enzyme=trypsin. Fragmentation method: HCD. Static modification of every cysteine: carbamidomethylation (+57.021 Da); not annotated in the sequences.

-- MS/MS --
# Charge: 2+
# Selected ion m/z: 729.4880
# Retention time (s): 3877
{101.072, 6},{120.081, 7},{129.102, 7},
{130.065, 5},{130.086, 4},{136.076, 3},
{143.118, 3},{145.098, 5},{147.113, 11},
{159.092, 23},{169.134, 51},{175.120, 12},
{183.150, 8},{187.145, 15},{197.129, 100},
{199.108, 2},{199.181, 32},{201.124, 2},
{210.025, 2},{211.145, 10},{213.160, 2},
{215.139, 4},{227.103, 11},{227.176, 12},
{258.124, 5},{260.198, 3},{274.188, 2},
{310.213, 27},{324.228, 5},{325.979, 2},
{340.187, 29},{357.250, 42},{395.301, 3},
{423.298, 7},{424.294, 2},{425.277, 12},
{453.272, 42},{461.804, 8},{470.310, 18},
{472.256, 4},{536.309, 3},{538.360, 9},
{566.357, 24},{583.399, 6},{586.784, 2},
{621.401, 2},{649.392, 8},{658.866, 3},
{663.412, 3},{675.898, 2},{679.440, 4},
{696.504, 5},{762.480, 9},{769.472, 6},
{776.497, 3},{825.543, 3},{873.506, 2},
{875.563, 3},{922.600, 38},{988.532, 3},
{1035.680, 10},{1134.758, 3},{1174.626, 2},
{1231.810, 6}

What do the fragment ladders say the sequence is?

Precursor (2+) at m/z 729.4880: neutral mass 1456.961 Da.

Take water plus a proton (19.018) as the start and read the y series from the C-terminus:
y1 147.113: +128.095 = K
y2 260.198: +113.085 = L/I
y3 357.250: +97.052 = P
y 696.504: +339.254 = a gap that this step does not resolve
y 825.543: +129.039 = a gap consistent with E
y 922.600: +97.057 = P
y 1035.680: +113.080 = L/I
y 1134.758: +99.078 = V
y 1231.810: +97.052 = P
The last y ion falls 226.16 short of MH+, which corresponds to a gap consistent with L/I + L/I

The b ladder begins at 1.007 (a proton) and is read from the N-terminus:
b2 227.176: +226.169 = a gap consistent with L/I + L/I
b3 324.228: +97.052 = P
b4 423.298: +99.070 = V
b 762.480: +339.182 = a gap that this step does not resolve
b 875.563: +113.083 = L/I

From b 875.563, y 357.250 and the neutral mass: 226.16 = a gap consistent with L/I + L/I

Putting the steps together: (226.169 Da)PVLP(129.039 Da)L(226.16 Da)PLK. This is not a full sequence. Leu and Ile weigh the same, so both are written L.

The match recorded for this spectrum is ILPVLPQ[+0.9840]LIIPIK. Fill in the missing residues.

The gap of 226.169 is IL, calculated 226.168.
The gap of 129.039 is Q[+0.9840], calculated 129.043.
The gap of 226.16 is II, calculated 226.168.
Peptide mass: 1456.963 Da (calculated).

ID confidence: 0.99
Assigned peaks:
- 453.272: internal LPQ[+0.9840]L
- 357.250: y3
- 922.600: y8
- 199.181: a2
- 340.187: internal LPQ[+0.9840]
- 310.213: internal LPV
- 566.357: internal PQ[+0.9840]LII
- 227.176: b2
- 147.113: y1
- 1035.680: y9
- 762.480: b7
- 461.804: y8++
- 649.392: internal PVLPQ[+0.9840]L
- 129.102: y1-H2O
- 423.298: b4
- 1231.810: y11
- 324.228: b3
- 696.504: y6
- 130.086: y1-NH3
- 825.543: y7
- 395.301: a4
- 260.198: y2
- 536.309: internal PVLPQ[+0.9840]
- 1134.758: y10
- 875.563: b8
- 663.412: internal PQ[+0.9840]LIIP